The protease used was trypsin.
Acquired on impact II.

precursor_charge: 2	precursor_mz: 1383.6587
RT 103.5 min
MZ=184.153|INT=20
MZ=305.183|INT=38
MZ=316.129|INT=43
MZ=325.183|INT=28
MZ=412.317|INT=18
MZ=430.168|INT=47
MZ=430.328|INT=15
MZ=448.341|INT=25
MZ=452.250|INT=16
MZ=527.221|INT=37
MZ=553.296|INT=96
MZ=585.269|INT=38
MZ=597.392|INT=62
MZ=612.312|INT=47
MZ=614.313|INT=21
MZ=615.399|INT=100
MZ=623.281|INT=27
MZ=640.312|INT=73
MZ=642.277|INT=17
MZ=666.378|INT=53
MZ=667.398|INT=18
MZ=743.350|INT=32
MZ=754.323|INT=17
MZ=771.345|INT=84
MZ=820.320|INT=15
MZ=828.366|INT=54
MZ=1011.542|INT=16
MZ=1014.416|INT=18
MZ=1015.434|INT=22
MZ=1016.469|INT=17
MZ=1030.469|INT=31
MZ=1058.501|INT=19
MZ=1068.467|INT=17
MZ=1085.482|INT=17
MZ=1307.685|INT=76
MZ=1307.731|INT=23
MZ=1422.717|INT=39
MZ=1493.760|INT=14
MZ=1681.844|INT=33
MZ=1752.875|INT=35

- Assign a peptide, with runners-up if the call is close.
  WENPLMGWASTADPLSNMVLTFSAK - very strong

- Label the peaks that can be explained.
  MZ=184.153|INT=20 unassigned
MZ=305.183|INT=38 y3
MZ=316.129|INT=43 b2
MZ=325.183|INT=28 internal NPL
MZ=412.317|INT=18 unassigned
MZ=430.168|INT=47 b3
MZ=430.328|INT=15 unassigned
MZ=448.341|INT=25 unassigned
MZ=452.250|INT=16 y4
MZ=527.221|INT=37 b4
MZ=553.296|INT=96 y5
MZ=585.269|INT=38 unassigned
MZ=597.392|INT=62 unassigned
MZ=612.312|INT=47 a5
MZ=614.313|INT=21 unassigned
MZ=615.399|INT=100 unassigned
MZ=623.281|INT=27 b5-17
MZ=640.312|INT=73 b5
MZ=642.277|INT=17 unassigned
MZ=666.378|INT=53 y6
MZ=667.398|INT=18 unassigned
MZ=743.350|INT=32 a6
MZ=754.323|INT=17 b6-17
MZ=771.345|INT=84 b6
MZ=820.320|INT=15 unassigned
MZ=828.366|INT=54 b7
MZ=1011.542|INT=16 unassigned
MZ=1014.416|INT=18 unassigned
MZ=1015.434|INT=22 unassigned
MZ=1016.469|INT=17 unassigned
MZ=1030.469|INT=31 unassigned
MZ=1058.501|INT=19 unassigned
MZ=1068.467|INT=17 b9-17
MZ=1085.482|INT=17 b9
MZ=1307.685|INT=76 y12
MZ=1307.731|INT=23 unassigned
MZ=1422.717|INT=39 y13
MZ=1493.760|INT=14 y14
MZ=1681.844|INT=33 y16
MZ=1752.875|INT=35 y17

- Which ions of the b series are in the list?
  b2, b3, b4, b5, b6, b7 and b9.

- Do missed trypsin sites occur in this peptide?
  Missed cleavages: none.